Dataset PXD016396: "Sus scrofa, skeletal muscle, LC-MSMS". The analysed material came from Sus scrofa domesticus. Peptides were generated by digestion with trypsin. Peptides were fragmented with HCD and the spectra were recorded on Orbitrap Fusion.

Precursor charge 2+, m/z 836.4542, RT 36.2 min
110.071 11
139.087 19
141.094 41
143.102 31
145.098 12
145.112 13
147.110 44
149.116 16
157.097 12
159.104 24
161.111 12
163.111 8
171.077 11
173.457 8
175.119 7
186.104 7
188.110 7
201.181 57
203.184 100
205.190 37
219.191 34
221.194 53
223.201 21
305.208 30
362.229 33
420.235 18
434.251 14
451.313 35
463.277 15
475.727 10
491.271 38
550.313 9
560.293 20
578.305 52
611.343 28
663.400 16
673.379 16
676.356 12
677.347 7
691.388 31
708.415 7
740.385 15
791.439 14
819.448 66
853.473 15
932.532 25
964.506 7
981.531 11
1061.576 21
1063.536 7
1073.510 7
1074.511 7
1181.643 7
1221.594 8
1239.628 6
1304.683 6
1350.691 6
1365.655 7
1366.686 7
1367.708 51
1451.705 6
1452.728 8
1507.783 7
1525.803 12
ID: [+304.2054]-GESIQLEC[+57.0215]K[+304.2054]
Posterior probability: 99%
Runners-up: none in contention
Molecular formula: C57[13C]14H122N18[15N]2O23S; Calculated mass: 1670.9123 Da; Matched intensity: 35%; Bonds covered: 8 of 8; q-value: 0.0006; Peptide ends: one end was not made by the enzyme; Residues the ladder does not order: none
Ion assignments:
- 362.23: b1
- 451.31: y1
- 463.28: a2
- 491.27: b2
- 550.31: a3
- 560.29: b3-H2O
- 578.31: b3
- 611.34: y2
- 673.38: b4-H2O
- 691.39: b4
- 740.39: y3
- 819.45: b5
- 853.47: y4
- 932.53: b6
- 964.51: y5-NH3
- 981.53: y5
- 1061.58: b7
- 1181.64: y7
- 1221.59: b8